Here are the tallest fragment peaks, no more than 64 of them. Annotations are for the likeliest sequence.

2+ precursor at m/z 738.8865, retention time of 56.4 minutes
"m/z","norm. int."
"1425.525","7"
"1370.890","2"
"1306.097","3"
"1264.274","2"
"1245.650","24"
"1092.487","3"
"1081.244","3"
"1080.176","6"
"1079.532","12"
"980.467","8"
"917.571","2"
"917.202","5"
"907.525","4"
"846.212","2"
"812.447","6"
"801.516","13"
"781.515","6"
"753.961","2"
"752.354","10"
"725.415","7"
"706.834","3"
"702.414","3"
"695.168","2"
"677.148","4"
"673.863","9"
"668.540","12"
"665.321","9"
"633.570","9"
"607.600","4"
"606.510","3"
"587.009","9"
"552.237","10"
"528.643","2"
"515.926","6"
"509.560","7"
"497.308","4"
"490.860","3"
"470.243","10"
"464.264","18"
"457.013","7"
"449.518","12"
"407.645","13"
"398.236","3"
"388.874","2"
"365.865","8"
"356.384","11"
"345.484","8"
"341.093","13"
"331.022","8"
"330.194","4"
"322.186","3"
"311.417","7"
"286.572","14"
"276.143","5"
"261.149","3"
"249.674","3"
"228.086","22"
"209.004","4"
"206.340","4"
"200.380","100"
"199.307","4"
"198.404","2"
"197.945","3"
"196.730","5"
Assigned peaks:
y2 +FR 322.19
y4 +DD 552.24
y5 +L 665.32
y6 +S 752.35
y8 +DL 980.47
y9 +V 1079.53
b5 398.24
b6 +V 497.31
b8 +DL 725.42
b9 +S 812.45
y11-18 1245.65
b10-18 907.53
Assignment: GGVAIVDLSLDDFR (75%)
Precursor neutral mass: 1475.758 Da

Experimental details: This sample is of Bombyx mori origin. Proteogenomic reannotation of the silkworm genome using about 9.8 million mass spectra pooled from earlier proteomics analyses of many silkworm tissues (silk glands, gonads, head, brain, endocrine glands, hemolymph, fat body, embryo) of domestic silkworm and posterior silk gland of wild silkworm. Spectra were searched to find new genes, splice variants and corrected gene models. The proteins had been digested by trypsin. Instrument | LTQ Orbitrap.